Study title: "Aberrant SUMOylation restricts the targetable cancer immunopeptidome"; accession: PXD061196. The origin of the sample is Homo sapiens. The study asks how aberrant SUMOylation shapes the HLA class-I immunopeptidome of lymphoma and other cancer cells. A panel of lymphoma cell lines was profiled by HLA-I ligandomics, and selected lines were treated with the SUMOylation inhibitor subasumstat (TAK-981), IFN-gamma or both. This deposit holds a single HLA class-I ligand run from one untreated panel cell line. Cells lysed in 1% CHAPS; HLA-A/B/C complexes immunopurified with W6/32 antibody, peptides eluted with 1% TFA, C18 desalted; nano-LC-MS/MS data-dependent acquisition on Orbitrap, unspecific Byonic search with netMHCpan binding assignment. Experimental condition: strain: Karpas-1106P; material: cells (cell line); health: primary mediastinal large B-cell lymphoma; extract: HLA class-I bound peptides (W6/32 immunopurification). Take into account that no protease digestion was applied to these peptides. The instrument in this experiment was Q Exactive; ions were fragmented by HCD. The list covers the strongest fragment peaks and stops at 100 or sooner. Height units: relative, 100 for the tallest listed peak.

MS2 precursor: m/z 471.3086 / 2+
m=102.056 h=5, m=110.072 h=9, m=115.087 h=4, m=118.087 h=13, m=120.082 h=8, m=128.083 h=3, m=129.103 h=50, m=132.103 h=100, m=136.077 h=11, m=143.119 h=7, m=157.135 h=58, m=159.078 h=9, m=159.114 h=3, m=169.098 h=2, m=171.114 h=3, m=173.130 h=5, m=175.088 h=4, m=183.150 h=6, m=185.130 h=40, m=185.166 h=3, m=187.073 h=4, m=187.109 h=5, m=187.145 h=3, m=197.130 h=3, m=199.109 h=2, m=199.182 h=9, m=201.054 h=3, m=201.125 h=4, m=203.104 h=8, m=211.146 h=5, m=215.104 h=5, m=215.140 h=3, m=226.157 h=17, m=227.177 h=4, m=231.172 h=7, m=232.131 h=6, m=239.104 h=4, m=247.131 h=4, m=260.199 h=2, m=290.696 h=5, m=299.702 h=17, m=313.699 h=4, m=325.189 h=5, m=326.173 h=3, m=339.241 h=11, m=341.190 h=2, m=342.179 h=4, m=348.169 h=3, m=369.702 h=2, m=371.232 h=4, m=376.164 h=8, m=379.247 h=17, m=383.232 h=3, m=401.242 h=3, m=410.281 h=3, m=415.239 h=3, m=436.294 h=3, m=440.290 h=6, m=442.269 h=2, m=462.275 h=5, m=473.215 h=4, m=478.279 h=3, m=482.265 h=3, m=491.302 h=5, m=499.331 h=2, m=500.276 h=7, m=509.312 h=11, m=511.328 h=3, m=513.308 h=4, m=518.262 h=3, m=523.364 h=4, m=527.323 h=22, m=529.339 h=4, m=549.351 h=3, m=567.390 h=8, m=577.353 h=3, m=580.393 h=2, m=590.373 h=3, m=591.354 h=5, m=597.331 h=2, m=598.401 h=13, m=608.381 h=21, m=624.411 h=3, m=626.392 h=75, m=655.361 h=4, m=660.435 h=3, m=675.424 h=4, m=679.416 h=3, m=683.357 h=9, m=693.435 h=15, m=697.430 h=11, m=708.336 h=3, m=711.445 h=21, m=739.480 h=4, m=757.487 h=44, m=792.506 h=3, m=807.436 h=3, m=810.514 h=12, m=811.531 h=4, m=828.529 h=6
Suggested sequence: IAPKITSVI [firm]
Modified residues: none | Monoisotopic mass: 940.5957 Da | Precursor error: +7.4 ppm | Share of listed intensity explained: 50% | Bonds covered: 8 of 8 | Protein: Msx2-interacting protein (SPEN, Q96T58) | Order taken from the database: none
Labelled peaks: y1 132.103 | a2 157.135 | b2 185.130 | b4-NH3^2 197.130 | y2 231.172 | internal PKI 339.241 | y7^2 379.247 | y4-H2O 401.242 | b4 410.281 | internal PKIT 440.290 | b5 523.364 | internal PKITS 527.323 | b6 624.411 | internal PKITSV 626.392 | y6 660.435 | b7-H2O 693.435 | b7 711.445 | y7-H2O 739.480 | y7 757.487 | b8-H2O 792.506 | b8 810.514 | y8 828.529